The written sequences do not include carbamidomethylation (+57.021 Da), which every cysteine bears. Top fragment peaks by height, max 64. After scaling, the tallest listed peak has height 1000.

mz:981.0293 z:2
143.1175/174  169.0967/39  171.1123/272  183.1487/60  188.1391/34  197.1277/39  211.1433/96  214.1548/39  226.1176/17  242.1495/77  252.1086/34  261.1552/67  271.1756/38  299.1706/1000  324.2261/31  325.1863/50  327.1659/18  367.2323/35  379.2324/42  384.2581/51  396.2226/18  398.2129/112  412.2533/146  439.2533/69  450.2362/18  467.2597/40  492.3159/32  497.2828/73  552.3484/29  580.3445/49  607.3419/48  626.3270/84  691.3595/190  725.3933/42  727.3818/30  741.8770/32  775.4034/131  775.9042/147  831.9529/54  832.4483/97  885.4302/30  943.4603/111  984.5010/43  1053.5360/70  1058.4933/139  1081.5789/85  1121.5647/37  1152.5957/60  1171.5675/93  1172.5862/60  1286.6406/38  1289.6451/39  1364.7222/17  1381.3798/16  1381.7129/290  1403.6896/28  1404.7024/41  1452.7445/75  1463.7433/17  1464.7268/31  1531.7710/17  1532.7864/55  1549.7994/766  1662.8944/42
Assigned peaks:
| m/z | ion |
|---|---|
| 261.16 | y2 |
| 398.21 | y3 |
| 497.28 | y4 |
| 626.33 | y5 |
| 725.39 | y6 |
| 943.46 | y8 |
| 1058.49 | y9 |
| 1171.57 | y10 |
| 1381.71 | y12 |
| 691.36 | y12²⁺ |
| 1452.74 | y13 |
| 1549.80 | y14 |
| 775.40 | y14²⁺ |
| 1662.89 | y15 |
| 831.95 | y15²⁺ |
| 171.11 | b2 |
| 299.17 | b3 |
| 412.25 | b4 |
| 580.34 | b6 |
| 1532.79 | y14-NH3 |
| 143.12 | a2 |
| 271.18 | a3 |
| 384.26 | a4 |
| 552.35 | a6 |
| 169.10 | int(PA) |
| 183.15 | int(LP-CO) |
| 211.14 | int(LP) |
| 214.15 | int(LQ-CO) |
| 242.15 | int(LQ) |
| 252.11 | int(HN) |
| 324.23 | int(PLL) |
| 379.23 | int(LPAP) |
| 439.25 | int(PLLD) |
| 492.32 | int(PAPLL) |
| 607.34 | int(PAPLLD) |
| 775.90 | y14²⁺+i |
| 832.45 | y15²⁺+i |
Proposed sequence: GLQLPAPLLDSMVEVHNK (prob. 0.99)
Modifications: none | Calculated monoisotopic mass: 1960.0452 Da | Source protein: Putative GTP-binding protein 6 (GTPBP6, O43824) | Protein positions: 402-419 | Protein's organism: Homo sapiens | Residues the ladder does not order: G1-L2, P7-L8, S11-M12, N17-K18

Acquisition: Organism: Homo sapiens. Sample conditions: strain: K562; treatment: none (nuclear proteome); extract: nuclear extract, FASP digest; method: label-free, SAX fractionation; fraction: SAX pH 8. Digestion protease: trypsin. The fragmentation method was HCD.